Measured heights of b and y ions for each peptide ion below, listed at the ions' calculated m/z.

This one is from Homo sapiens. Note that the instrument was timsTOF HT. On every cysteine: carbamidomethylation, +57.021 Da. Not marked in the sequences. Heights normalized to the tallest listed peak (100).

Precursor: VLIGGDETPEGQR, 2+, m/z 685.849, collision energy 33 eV
213.160=33.5 b2
326.244=16.6 b3
360.199=25.8 y3
383.265=37.7 b4
440.287=21.8 b5
489.242=11.9 y4
555.314=25.3 b6
586.294=58.5 y5
684.356=27.5 b7
687.342=23.3 y6
785.404=11.9 b8
816.385=30.0 y7
931.412=12.9 y8
988.433=22.6 y9
1045.454=100.0 y10
1158.539=28.3 y11

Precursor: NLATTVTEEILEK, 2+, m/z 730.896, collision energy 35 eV
228.134=42.4 b2
299.171=54.2 b3
400.219=42.4 b4
501.267=24.9 b5
502.324=72.9 y4
701.383=41.8 b7
760.409=18.6 y6
861.456=65.0 y7
960.525=100.0 y8
1061.573=22.0 y9
1162.620=44.6 y10
1233.657=58.7 y11

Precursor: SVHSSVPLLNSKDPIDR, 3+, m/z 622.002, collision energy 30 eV
308.158=61.5 y5²⁺
324.167=64.2 b3
411.199=34.8 b4
472.743=64.7 y8²⁺
500.283=49.2 y4
597.299=25.1 b6
615.310=35.8 y5
634.354=47.6 y11²⁺
682.862=79.7 b13²⁺
683.888=100.0 y12²⁺
727.404=65.8 y13²⁺
770.920=64.7 y14²⁺
807.436=42.2 b8
830.437=52.9 y7
839.450=82.4 y15²⁺
944.480=19.8 y8
1057.564=33.2 y9

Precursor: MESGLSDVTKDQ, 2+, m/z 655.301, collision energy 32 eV
261.090=43.9 b2
262.103=100.0 y2
348.122=60.8 b3
390.198=79.1 y3
491.246=92.6 y4
518.228=45.3 b5
590.314=39.2 y5
705.341=23.6 y6
792.373=35.1 y7
962.479=23.6 y9
1049.511=41.9 y10
1163.525=35.8 b11

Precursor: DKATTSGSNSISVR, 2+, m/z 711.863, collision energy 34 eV
244.129=51.8 b2
361.219=51.8 y3
517.262=100.0 b5
604.294=22.9 b6
675.378=46.5 y6
748.347=55.9 b8
819.432=38.2 y8
906.464=37.6 y9
1007.512=24.7 y10
1108.559=46.5 y11
1179.596=18.2 y12